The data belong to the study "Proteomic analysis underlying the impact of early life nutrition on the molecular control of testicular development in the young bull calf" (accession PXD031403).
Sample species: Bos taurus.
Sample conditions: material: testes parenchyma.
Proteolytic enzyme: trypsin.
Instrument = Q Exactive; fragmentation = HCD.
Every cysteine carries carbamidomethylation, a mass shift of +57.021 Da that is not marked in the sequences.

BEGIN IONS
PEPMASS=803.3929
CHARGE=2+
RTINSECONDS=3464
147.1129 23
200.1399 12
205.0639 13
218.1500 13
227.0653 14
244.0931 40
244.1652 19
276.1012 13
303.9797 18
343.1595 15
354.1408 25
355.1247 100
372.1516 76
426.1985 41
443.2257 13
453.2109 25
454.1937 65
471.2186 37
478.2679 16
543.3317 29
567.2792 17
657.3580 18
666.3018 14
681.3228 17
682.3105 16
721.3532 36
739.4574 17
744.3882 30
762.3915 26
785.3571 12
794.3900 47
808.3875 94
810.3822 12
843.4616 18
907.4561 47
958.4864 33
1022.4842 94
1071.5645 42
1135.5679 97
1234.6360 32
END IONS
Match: QDQVLDVSGADM(ox)LAK
Posterior probability: 99%
PTMs: oxidation on M12; Elemental formula: C66H112N18O26S; Monoisotopic mass: 1604.7716 Da; Precursor mass error: -0.2 ppm; Share of listed intensity explained: 84%; Bond coverage: 10 of 14; From protein: Monoacylglycerol lipase ABHD6 (ABHD6, Q1LZ86); Protein's organism: Bos taurus; Precursor neutral mass: 1604.771 Da; Residues whose order the peaks leave open: Q1-D2, G9-D11, M12-L13
Peak identities:
b3-NH3: 355.12
y11: 1135.57
y10: 1022.48
y8: 808.39
b3: 372.15
b4-NH3: 454.19
y9: 907.46
precursor-H2O^2: 794.39
y11-CH4SO: 1071.56
b2: 244.09
b4: 471.22
y7: 721.35
y10-CH4SO: 958.49
y12: 1234.64
y8-CH4SO: 744.39
b4-H2O: 453.21
b3-H2O: 354.14
y1: 147.11
y7-CH4SO: 657.36
y9-CH4SO: 843.46
b6-H2O: 681.32
b5-NH3: 567.28
b6-NH3: 682.31
y4: 478.27
internal DQV: 343.16
b2-NH3: 227.07
y2: 218.15
a4: 443.23
y2-H2O: 200.14